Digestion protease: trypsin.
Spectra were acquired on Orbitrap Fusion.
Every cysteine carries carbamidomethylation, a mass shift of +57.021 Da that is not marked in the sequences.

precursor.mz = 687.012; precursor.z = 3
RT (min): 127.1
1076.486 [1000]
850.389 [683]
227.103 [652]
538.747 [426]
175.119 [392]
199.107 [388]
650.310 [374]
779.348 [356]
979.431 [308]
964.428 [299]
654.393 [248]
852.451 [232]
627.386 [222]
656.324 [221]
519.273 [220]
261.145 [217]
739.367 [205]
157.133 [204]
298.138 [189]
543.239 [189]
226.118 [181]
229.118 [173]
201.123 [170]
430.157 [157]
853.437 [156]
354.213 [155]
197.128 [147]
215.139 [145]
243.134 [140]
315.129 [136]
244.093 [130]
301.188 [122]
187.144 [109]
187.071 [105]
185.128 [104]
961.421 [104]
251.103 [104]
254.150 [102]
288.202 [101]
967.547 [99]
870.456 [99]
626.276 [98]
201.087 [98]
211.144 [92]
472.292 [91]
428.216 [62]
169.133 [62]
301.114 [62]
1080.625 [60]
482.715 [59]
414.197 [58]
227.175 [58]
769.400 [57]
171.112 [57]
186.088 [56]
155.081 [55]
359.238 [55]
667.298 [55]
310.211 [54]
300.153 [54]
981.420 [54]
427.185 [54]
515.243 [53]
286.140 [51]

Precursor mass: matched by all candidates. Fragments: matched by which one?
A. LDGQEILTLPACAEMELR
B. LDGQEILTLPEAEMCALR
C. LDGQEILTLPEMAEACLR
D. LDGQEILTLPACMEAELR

Option B. b and y ions that find a matching peak: 12 for A, 17 for B, 14 for C and 12 for D.

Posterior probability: 99%
Fragment ions: 175.119 is y(1); 288.202 is y(2); 359.238 is y(3); 519.273 is y(4); 650.310 is y(5); 779.348 is y(6); 850.389 is y(7); 979.431 is y(8); 1076.486 is y(9); 538.747 is y(9)(2+); 229.118 is b(2); 286.140 is b(3); 414.197 is b(4); 543.239 is b(5); 656.324 is b(6); 769.400 is b(7); 870.456 is b(8); 961.421 is y(8)-H2O; 852.451 is b(8)-H2O; 853.437 is b(8)-NH3; 201.123 is a(2); 515.243 is a(5); 157.133 is internal AL-CO; 185.128 is internal AL; 186.088 is internal GQ; 187.144 is internal LT-CO; 197.128 is internal LT-H2O; 199.107 is internal PE-CO; 201.087 is internal EA; 211.144 is internal LP; 215.139 is internal LT; 227.103 is internal PE; 227.175 is internal IL; 243.134 is internal EI; 298.138 is internal PEA; 301.114 is internal DGQ; 315.129 is internal GQE; 428.216 is internal GQEI; 430.157 is internal DGQE